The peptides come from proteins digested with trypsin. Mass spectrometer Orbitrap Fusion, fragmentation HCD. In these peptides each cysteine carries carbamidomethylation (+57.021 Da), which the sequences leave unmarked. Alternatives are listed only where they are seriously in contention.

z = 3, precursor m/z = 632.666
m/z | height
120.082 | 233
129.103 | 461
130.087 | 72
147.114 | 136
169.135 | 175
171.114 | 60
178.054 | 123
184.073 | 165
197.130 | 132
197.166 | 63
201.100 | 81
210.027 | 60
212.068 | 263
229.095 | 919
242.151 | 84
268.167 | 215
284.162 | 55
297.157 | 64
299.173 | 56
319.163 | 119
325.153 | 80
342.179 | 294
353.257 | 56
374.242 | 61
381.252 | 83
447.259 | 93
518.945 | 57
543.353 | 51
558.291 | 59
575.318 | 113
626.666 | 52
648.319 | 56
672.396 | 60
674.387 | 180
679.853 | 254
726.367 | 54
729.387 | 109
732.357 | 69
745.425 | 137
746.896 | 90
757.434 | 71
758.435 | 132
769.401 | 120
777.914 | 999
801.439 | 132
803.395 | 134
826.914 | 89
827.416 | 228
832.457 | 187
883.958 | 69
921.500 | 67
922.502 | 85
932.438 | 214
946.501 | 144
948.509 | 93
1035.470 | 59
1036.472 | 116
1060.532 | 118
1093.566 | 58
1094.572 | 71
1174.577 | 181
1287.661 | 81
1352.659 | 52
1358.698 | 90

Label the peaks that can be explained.
ion	m/z
y1-H2O	129.103
y1-NH3	130.087
y1	147.114
int. PV-CO	169.135
int. VA	171.114
int. PV	197.130
a2	201.100
b2-NH3	212.068
b2	229.095
int. PVA	268.167
int. ALN	299.173
b3-NH3	325.153
b3	342.179
y3	374.242
int. IPVA	381.252
y14+++	518.945
p-H2O+++	626.666
y12++	679.853
y13++	729.387
y6	732.357
y14-NH3++	769.401
y14++	777.914
y7	803.395
y8	932.438
y9	1060.532
y10	1174.577
y11	1287.661
y12	1358.698

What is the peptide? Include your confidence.
NNIPVALNKEANEDNIK
Match confidence: near certain, 99%
Not ruled out: none